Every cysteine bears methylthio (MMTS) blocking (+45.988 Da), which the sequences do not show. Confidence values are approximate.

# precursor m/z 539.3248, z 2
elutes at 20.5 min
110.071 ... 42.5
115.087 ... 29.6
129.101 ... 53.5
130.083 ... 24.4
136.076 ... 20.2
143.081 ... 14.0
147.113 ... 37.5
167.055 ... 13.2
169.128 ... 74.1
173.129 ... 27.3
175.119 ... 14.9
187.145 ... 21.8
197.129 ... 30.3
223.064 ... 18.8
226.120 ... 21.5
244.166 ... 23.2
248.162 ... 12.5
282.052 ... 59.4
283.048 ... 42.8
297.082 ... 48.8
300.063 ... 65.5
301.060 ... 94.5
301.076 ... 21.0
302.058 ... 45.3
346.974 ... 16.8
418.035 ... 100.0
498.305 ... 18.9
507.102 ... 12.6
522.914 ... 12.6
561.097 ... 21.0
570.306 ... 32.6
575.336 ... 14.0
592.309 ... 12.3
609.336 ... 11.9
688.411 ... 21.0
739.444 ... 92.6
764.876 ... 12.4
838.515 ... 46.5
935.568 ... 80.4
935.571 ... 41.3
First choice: AAPVLQHLTK (secure, 99%)
Formula: C49H84N14O13
Calculated mass: 1076.6342 Da
Precursor error: +0.8 ppm
Bonds covered: 6 of 9
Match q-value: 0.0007
Measured neutral mass: 1076.635 Da
Order taken from the database: L5-Q6, H7-L8
Peak assignments: 147.113 [y1 +K]; 248.162 [y2 +T]; 498.305 [y4 +HL]; 739.444 [y6 +LQ]; 838.515 [y7 +V]; 935.568 [y8 +P]; 143.081 [b2 +AA]; 129.101 [y1-H2O]; 609.336 [y5-NH3]; 115.087 [a2]; 688.411 [int. PVLQHL]; 110.071 [immonium H]

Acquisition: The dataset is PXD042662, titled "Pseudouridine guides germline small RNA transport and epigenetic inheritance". The material is from Arabidopsis thaliana. The proteins underwent trypsin digestion. The instrument used was Orbitrap Exploris 480.